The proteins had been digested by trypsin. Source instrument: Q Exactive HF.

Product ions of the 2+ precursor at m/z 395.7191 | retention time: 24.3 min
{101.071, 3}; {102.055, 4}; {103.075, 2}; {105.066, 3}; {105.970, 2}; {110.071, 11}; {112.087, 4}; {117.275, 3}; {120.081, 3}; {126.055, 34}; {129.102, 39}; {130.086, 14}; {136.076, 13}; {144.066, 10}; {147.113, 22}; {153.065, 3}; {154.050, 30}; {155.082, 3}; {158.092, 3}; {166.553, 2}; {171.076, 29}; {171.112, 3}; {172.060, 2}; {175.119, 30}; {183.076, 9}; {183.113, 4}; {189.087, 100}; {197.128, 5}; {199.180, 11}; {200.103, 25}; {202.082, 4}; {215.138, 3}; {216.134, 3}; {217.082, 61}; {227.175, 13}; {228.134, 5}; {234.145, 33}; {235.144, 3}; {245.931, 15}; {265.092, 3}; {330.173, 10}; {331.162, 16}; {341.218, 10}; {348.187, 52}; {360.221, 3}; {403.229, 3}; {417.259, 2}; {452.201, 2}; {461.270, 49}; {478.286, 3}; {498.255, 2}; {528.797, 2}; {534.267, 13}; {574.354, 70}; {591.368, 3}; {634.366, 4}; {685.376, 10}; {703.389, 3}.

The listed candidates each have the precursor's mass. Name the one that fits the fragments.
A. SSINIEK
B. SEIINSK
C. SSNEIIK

It is B, SEIINSK. Compare the matched b and y ions: 2 for A, 7 for B and 2 for C.

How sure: near certain, 99%
Peak identities:
imm. E	102.055
y_1-H2O	129.102
y_1-NH3	130.086
y_1	147.113
a_2	189.087
internal-II-CO	199.180
internal-NS	202.082
y_2-H2O	216.134
b_2	217.082
internal-II	227.175
internal-IN	228.134
y_2	234.145
y_3-H2O	330.173
y_3-NH3	331.162
internal-IIN	341.218
y_3	348.187
y_4	461.270
y_5	574.354
y_6	703.389